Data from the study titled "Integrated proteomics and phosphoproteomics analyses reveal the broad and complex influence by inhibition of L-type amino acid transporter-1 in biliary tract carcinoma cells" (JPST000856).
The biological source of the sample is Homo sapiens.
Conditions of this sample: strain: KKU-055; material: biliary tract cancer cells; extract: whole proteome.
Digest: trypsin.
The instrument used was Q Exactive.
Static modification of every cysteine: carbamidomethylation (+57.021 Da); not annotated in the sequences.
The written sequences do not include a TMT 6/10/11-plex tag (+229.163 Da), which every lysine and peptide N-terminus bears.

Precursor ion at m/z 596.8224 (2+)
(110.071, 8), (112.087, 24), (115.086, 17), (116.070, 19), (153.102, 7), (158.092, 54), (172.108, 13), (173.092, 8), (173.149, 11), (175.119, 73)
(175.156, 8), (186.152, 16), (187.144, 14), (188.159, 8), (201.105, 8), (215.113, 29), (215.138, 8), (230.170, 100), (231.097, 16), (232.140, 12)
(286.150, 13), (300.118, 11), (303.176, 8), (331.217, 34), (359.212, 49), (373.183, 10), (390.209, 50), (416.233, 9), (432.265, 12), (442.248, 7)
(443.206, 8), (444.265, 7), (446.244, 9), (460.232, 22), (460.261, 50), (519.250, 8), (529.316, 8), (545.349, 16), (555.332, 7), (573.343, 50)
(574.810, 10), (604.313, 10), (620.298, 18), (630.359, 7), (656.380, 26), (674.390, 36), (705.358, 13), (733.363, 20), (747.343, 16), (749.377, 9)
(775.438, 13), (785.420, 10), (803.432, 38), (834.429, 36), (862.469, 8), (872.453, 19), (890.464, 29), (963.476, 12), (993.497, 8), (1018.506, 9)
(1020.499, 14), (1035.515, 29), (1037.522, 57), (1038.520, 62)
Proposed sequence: ETITESAGR
Certainty: 99%
Molecular formula: C46[13C]4H86N13[15N]O19 | Error: +0.4 ppm | Share of listed intensity explained: 65% | Cleavages seen: 8 of 8 | Precursor neutral mass: 1191.630 Da | Residues whose order the peaks leave open: none
Marked peaks:
mz,ion
112.087,imm. R-NH3
158.092,y1-NH3
175.119,y1
187.144,internal-TI-CO
215.113,y2-NH3
215.138,internal-TI
230.170,whole tag
231.097,internal-TE
232.140,y2
286.150,y3-NH3
303.176,y3
331.217,a1
359.212,b1
373.183,y4-NH3
390.209,y4
432.265,a2
442.248,b2-H2O
460.261,b2
519.250,y5
545.349,a3
555.332,b3-H2O
573.343,b3
620.298,y6
656.380,b4-H2O
674.390,b4
775.438,a5
785.420,b5-H2O
803.432,b5
834.429,y8
862.469,a6
872.453,b6-H2O
890.464,b6